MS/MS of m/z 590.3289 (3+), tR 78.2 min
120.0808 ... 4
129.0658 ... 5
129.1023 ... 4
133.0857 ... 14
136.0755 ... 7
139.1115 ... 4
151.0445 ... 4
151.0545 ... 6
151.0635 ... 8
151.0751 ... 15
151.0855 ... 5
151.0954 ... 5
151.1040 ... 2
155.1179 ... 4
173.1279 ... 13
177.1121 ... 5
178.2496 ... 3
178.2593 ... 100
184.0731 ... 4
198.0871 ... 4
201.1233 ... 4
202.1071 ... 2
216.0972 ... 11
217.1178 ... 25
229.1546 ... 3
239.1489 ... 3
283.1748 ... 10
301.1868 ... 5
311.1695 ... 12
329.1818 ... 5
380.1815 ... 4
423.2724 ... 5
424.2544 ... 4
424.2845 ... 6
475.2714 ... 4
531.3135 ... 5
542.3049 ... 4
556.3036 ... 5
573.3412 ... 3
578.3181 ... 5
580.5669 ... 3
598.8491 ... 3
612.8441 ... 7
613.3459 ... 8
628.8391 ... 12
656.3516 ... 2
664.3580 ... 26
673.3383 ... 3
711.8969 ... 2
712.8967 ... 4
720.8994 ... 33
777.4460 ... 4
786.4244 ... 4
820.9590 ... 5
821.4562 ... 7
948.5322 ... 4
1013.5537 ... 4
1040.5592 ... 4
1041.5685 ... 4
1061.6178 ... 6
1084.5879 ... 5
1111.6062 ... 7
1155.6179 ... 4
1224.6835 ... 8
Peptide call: GASILATAANLLRHYPT - secure
Formula: C79H129N23O23
Monoisotopic mass: 1767.9632 Da
Precursor mass error: +1.0 ppm
Protein: Transmembrane protein 127 (TMEM127, O75204)
Neutral mass: 1767.965 Da
Stretches of unproven order: G1-A2, N10-L11, R13-H14, P16-T17
Annotated peaks:
120.0808 ... 4 <?>
129.0658 ... 5 <b2>
129.1023 ... 4 <?>
133.0857 ... 14 <?>
136.0755 ... 7 <immonium Y>
139.1115 ... 4 <?>
151.0445 ... 4 <?>
151.0545 ... 6 <?>
151.0635 ... 8 <?>
151.0751 ... 15 <?>
151.0855 ... 5 <?>
151.0954 ... 5 <?>
151.1040 ... 2 <?>
155.1179 ... 4 <?>
173.1279 ... 13 <?>
177.1121 ... 5 <?>
178.2496 ... 3 <?>
178.2593 ... 100 <?>
184.0731 ... 4 <?>
198.0871 ... 4 <b3-H2O>
201.1233 ... 4 <?>
202.1071 ... 2 <?>
216.0972 ... 11 <b3>
217.1178 ... 25 <y2>
229.1546 ... 3 <?>
239.1489 ... 3 <?>
283.1748 ... 10 <?>
301.1868 ... 5 <a4>
311.1695 ... 12 <b4-H2O>
329.1818 ... 5 <b4>
380.1815 ... 4 <y3>
423.2724 ... 5 <?>
424.2544 ... 4 <b5-H2O>
424.2845 ... 6 <?>
475.2714 ... 4 <?>
531.3135 ... 5 <?>
542.3049 ... 4 <?>
556.3036 ... 5 <?>
573.3412 ... 3 <?>
578.3181 ... 5 <y10++>
580.5669 ... 3 <?>
598.8491 ... 3 <?>
612.8441 ... 7 <?>
613.3459 ... 8 <?>
628.8391 ... 12 <y11++>
656.3516 ... 2 <?>
664.3580 ... 26 <y12++>
673.3383 ... 3 <y5>
711.8969 ... 2 <y13-H2O++>
712.8967 ... 4 <?>
720.8994 ... 33 <y13++>
777.4460 ... 4 <y14++>
786.4244 ... 4 <y6>
820.9590 ... 5 <y15++>
821.4562 ... 7 <y15++ M+1>
948.5322 ... 4 <?>
1013.5537 ... 4 <y8>
1040.5592 ... 4 <?>
1041.5685 ... 4 <?>
1061.6178 ... 6 <?>
1084.5879 ... 5 <y9>
1111.6062 ... 7 <?>
1155.6179 ... 4 <y10>
1224.6835 ... 8 <?>

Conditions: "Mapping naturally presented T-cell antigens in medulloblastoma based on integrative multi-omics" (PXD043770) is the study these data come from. This sample is of Homo sapiens origin. The sample: material: brain tumor tissue; clinical group: medulloblastoma; extract: HLA class II immunoprecipitation (Tü39 and L243). Peptides analyzed as is, no protease digest. Instrument used: Orbitrap Fusion Lumos. Fragmentation used: HCD.